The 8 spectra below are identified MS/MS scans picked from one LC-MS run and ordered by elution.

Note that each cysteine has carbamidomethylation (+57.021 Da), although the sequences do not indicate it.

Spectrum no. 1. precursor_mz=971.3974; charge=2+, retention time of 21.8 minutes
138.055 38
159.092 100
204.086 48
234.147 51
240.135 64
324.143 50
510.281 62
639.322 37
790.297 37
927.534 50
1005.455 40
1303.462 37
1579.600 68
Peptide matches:
#1 LTWHTHNDNDDDDEKS, 90%
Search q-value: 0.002; Residues the ladder does not order: L1-T5, H6-D8, N9-D13, K15-S16
Annotated peaks: 234.147: y2 | 1303.462: y11 | 639.322: b5 | 1005.455: b8 | 1579.600: b13 | 790.297: b13++ | 324.143: internal-WH | 159.092: immonium W

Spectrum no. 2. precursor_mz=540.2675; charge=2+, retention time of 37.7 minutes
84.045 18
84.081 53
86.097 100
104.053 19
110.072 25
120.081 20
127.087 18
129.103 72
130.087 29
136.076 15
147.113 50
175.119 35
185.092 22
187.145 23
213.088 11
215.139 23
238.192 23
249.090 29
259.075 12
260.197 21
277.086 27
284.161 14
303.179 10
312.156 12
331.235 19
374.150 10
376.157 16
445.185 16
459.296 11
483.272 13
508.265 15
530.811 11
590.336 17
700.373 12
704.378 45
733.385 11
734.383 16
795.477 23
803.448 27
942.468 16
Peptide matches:
#1 M[Oxidation]EVNMQALK, 99%
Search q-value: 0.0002; Residues the ladder does not order: M1-E2
Annotated peaks: 147.113: y1 | 260.197: y2 | 331.235: y3 | 459.296: y4 | 590.336: y5 | 704.378: y6 | 803.448: y7 | 277.086: b2 | 376.157: b3 | 129.103: y1-H2O | 130.087: y1-NH3 | 213.088: b2-CH4SO | 259.075: b2-H2O | 312.156: b3-CH4SO | 249.090: a2 | 508.265: parent-CH4SO++ | 374.150: internal-NMQ | 445.185: internal-NMQA | 84.045: immonium E-H2O | 84.081: immonium K-NH3 | 86.097: immonium L/I | 104.053: immonium M

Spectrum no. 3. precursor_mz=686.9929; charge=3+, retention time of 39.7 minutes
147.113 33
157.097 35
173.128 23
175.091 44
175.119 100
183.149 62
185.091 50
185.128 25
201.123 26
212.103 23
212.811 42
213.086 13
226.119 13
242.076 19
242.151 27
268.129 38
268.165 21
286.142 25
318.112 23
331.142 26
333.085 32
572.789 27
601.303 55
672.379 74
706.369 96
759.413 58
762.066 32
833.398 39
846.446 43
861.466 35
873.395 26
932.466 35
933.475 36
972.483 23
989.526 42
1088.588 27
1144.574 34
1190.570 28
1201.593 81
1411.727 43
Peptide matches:
#1 MADCGIPIGPNSSSPANSKR, 90%
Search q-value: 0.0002; Residues the ladder does not order: M1-D3, C4-I6, P7-I8, P10-N11, P15-K19
Annotated peaks: 175.119: y1 | 672.379: y6 | 759.413: y7 | 846.446: y8 | 933.475: y9 | 1144.574: y11 | 572.789: y11++ | 1201.593: y12 | 601.303: y12++ | 1411.727: y14 | 706.369: y14++ | 318.112: b3 | 175.091: a2 | 157.097: internal-SP-CO | 185.091: internal-SP | 212.103: internal-PN | 268.165: internal-GIP | 331.142: internal-CGI | 333.085: internal-DCG

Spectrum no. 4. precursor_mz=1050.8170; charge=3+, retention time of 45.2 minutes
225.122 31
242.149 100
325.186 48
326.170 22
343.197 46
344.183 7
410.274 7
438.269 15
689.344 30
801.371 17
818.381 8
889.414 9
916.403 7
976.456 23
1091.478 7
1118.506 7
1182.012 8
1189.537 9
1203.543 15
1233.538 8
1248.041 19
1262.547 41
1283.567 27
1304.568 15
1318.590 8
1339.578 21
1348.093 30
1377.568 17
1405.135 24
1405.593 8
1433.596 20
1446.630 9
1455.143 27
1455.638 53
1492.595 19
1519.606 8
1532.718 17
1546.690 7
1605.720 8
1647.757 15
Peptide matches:
#1 LQTLEASTENRNSTIDDGNDSAEKVEENA, 90%
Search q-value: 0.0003; Residues the ladder does not order: L1-Q2, S7-I15, G18-N19, K24-A29
Annotated peaks: 689.344: y6 | 818.381: y7 | 889.414: y8 | 976.456: y9 | 1091.478: y10 | 1262.547: y12 | 1377.568: y13 | 1492.595: y14 | 1248.041: y23++ | 1283.567: y24++ | 1348.093: y25++ | 1455.143: y27++ | 242.149: b2 | 343.197: b3 | 801.371: y7-NH3 | 1339.578: y25-NH3++ | 1446.630: y27-NH3++ | 225.122: b2-NH3 | 325.186: b3-H2O | 326.170: b3-NH3 | 438.269: b4-H2O | 344.183: internal-TLE | 1455.638: y27++ iso1

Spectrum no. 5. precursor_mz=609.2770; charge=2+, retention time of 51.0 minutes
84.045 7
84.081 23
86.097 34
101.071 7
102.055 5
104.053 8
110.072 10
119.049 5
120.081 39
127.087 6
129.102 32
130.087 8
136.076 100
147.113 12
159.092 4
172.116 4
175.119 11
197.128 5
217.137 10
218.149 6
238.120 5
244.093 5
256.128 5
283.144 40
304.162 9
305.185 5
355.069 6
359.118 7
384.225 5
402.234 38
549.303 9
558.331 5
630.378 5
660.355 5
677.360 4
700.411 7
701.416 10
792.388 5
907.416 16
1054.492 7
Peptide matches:
#1 YFDDQFPSAK, 99%
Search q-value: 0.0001; Residues the ladder does not order: none
Annotated peaks: 147.113: y1 | 218.149: y2 | 305.185: y3 | 402.234: y4 | 549.303: y5 | 677.360: y6 | 792.388: y7 | 907.416: y8 | 1054.492: y9 | 129.102: y1-H2O | 130.087: y1-NH3 | 384.225: y4-H2O | 283.144: a2 | 238.120: internal-PSA-H2O | 244.093: internal-DQ | 256.128: internal-PSA | 359.118: internal-DDQ | 84.045: immonium Q-NH3 | 84.081: immonium K-NH3 | 101.071: immonium Q | 120.081: immonium F | 136.076: immonium Y

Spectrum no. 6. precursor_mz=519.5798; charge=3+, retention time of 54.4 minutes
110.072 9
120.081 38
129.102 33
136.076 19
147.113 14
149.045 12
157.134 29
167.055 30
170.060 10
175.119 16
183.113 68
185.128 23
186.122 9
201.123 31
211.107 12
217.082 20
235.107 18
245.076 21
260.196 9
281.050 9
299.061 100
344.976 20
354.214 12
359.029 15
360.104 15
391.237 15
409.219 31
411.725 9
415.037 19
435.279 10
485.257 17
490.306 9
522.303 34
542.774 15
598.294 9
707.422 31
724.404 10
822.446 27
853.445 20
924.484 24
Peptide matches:
#1 EVDEDFDGKISFR, 99%
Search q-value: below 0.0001; Residues the ladder does not order: E1-E4, G8-K9, S11-F12
Annotated peaks: 175.119: y1 | 409.219: y3 | 522.303: y4 | 707.422: y6 | 354.214: y6++ | 822.446: y7 | 411.725: y7++ | 485.257: y8++ | 542.774: y9++ | 598.294: y10-H2O++ | 211.107: b2-H2O | 201.123: a2 | 360.104: internal-DED | 120.081: immonium F

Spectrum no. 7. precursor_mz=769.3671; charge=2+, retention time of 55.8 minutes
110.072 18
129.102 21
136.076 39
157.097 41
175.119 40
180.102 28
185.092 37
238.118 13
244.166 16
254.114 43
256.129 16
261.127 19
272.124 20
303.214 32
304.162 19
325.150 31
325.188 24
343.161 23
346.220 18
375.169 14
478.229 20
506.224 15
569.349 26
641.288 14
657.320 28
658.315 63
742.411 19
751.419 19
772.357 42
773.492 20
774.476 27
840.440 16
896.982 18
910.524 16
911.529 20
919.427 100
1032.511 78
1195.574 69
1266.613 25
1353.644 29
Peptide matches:
#1 SPSAYLFNPQEER, 99%
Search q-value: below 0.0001; Residues the ladder does not order: S1-P2, P9-E11
Annotated peaks: 175.119: y1 | 304.162: y2 | 658.315: y5 | 772.357: y6 | 919.427: y7 | 1032.511: y8 | 1195.574: y9 | 1266.613: y10 | 1353.644: y11 | 185.092: b2 | 272.124: b3 | 343.161: b4 | 506.224: b5 | 641.288: y5-NH3 | 254.114: b3-H2O | 325.150: b4-H2O | 157.097: a2 | 478.229: a5 | 238.118: internal-PSA-H2O | 256.129: internal-PSA | 136.076: immonium Y

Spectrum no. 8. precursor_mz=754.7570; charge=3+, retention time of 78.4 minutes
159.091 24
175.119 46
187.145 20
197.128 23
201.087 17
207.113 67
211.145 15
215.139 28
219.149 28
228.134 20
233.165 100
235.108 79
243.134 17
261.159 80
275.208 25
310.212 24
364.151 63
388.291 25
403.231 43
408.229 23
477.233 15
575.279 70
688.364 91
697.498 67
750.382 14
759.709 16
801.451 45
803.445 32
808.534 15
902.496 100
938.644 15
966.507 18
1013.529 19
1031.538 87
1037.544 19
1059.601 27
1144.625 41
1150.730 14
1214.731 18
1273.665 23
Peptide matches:
#1 IFFVQADNLEM[Oxidation]LQPLVIKK, 90%
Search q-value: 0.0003; Residues the ladder does not order: I1-F2, V4-L9, E10-M11, L12-Q13, P14-V16
Annotated peaks: 275.208: y2 | 388.291: y3 | 697.498: y6 | 938.644: y8 | 1214.731: y10 | 261.159: b2 | 408.229: b3 | 808.534: y7-NH3 | 233.165: a2 | 310.212: internal-PLV

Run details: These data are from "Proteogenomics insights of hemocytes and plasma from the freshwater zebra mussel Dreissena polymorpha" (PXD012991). In terms of species, the sample is from Dreissena polymorpha. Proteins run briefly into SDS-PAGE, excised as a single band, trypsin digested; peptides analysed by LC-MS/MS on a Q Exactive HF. Enzyme: trypsin.